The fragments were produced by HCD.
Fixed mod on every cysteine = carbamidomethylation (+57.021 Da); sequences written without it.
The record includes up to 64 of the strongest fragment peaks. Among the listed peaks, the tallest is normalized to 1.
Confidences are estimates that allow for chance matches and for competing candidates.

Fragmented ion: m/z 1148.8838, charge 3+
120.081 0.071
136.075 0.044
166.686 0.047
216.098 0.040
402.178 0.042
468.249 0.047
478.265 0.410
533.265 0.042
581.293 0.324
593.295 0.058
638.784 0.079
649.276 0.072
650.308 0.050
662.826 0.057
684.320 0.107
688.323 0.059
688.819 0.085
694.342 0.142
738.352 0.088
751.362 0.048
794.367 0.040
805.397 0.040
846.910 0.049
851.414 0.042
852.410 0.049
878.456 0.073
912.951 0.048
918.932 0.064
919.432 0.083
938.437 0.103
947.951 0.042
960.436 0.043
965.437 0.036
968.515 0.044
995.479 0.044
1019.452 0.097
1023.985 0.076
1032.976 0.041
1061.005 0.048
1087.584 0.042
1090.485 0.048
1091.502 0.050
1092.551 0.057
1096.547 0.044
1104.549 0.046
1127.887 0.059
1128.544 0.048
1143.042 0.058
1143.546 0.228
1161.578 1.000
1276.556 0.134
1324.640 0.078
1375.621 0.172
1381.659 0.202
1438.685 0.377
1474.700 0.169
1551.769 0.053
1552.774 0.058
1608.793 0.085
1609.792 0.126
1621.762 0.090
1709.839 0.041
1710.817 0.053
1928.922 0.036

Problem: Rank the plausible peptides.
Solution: GYSFGHPSSVAGEVVFNTGLGGYPEAITDPAYKG (0.99)

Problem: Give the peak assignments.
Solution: [(1161.578, "y11"), (1438.685, "y14"), (581.293, "y11^2+"), (1381.659, "y13"), (1375.621, "b14"), (1474.700, "b15"), (1276.556, "b13"), (1609.792, "y16 13C"), (938.437, "b19-18^2+"), (1019.452, "b10"), (1621.762, "b16"), (688.819, "b14^2+ 13C"), (1608.793, "y16"), (919.432, "b18^2+ 13C"), (638.784, "b13^2+"), (1324.640, "y12"), (1023.985, "b21-17^2+"), (649.276, "b6"), (120.081, "imm(F)"), (918.932, "b18^2+"), (688.323, "b14^2+"), (1552.774, "y15 13C"), (662.826, "y12^2+"), (1551.769, "y15"), (650.308, "y6"), (846.910, "y17-17^2+"), (1061.005, "b22^2+"), (1090.485, "b11"), (751.362, "y7"), (468.249, "y9^2+"), (136.075, "imm(Y)"), (995.479, "b20-17^2+"), (1709.839, "y17"), (216.098, "internal NT")]

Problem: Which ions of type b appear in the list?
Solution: b6, b10, b11, b13, b14, b15, b16, b18 and b22.

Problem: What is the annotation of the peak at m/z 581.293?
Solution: m/z 581.293 is identified as y11^2+, representing the last 11 residues (PEAITDPAYKG), charge 2+.

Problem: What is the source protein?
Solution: Carbamoyl-phosphate synthase [ammonia], mitochondrial (CPS1, P31327), residues 58 to 91.

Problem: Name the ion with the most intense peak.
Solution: Ion: y11. m/z: 1161.578. Corresponds to the last 11 residues (PEAITDPAYKG), charge 1+.